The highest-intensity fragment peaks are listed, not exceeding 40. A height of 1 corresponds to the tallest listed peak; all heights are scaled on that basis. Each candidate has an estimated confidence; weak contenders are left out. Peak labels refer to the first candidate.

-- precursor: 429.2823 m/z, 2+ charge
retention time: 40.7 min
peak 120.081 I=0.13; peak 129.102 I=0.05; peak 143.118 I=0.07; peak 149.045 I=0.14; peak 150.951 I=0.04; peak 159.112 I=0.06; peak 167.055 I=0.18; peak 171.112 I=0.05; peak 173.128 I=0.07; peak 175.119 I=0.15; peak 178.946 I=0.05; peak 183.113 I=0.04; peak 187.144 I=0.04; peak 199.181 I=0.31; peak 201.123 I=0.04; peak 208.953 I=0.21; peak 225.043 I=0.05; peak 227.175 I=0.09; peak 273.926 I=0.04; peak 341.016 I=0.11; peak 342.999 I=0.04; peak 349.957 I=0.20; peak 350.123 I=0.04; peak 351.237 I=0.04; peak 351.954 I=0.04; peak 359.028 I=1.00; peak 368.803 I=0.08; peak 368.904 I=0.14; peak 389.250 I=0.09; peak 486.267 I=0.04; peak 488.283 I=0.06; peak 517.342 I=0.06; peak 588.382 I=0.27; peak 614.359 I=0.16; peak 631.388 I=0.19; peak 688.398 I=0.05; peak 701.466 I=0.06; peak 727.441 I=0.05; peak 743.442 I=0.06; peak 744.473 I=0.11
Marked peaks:
- 175.12: y1+ +R
- 389.25: y3+ +IT
- 631.39: y5+ +AK(+43.01)
- 744.47: y6+ +L
- 227.18: b2+ +IL
- 614.36: y5-NH3+
- 727.44: y6-NH3+
- 199.18: a2+
Putative peptide: ILAK(+43.01)ITR, 0.60 or (+43.01)-ILAKITR, 0.10 or other, 0.30
Observed mass: 856.550 Da

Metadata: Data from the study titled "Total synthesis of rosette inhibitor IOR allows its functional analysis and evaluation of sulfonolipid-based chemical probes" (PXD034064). The study examines the function and protein binding partners of the bacterial sulfonolipid IOR-1A, an inhibitor of rosette formation in the choanoflagellate Salpingoeca rosetta. Synthetic photoaffinity IOR probes were applied to live cells or lysates of S. rosetta and of the bacteria Algoriphagus machipongonensis and Echinicola pacifica. After UV crosslinking, probe-bound proteins were enriched and identified by chemical proteomics. Cleavage enzyme: trypsin.